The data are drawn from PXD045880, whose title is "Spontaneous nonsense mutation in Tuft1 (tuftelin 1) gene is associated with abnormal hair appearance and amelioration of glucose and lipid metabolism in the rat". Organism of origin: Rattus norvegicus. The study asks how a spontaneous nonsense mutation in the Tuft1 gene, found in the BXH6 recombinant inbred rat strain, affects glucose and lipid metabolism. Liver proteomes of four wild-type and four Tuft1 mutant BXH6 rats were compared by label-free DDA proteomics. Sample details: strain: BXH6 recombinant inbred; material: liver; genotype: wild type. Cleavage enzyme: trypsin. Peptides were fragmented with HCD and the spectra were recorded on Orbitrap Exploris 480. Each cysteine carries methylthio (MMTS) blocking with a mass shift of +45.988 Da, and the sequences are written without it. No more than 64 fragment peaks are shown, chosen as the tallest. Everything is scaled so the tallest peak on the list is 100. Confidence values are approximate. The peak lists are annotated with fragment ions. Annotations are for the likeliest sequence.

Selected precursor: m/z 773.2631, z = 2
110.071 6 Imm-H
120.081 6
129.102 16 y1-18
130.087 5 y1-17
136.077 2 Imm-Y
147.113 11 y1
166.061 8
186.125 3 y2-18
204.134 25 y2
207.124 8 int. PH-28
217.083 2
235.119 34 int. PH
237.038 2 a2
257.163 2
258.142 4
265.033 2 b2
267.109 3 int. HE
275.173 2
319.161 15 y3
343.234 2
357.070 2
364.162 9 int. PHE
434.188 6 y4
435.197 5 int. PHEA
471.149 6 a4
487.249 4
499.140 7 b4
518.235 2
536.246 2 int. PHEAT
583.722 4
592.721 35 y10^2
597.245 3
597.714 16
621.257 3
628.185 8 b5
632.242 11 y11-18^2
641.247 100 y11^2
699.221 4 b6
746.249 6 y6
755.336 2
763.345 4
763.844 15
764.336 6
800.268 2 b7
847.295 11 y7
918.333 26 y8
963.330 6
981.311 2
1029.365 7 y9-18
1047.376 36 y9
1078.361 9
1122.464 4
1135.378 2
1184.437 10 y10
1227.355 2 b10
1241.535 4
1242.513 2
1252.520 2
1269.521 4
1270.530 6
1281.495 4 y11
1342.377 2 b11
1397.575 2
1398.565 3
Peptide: CDPHEATCYDDGK
Est. probability: 99%
Close rivals: none close
PTMs: only the fixed ones
Elemental formula: C60H88N16O24S4
Precursor mass error: +4.9 ppm
Bonds covered: 10 of 12
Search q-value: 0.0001
Protein match: Fibronectin (Fn1, P04937)
Position in protein: 2378-2390
Species: Rattus norvegicus
Precursor neutral mass: 1544.512 Da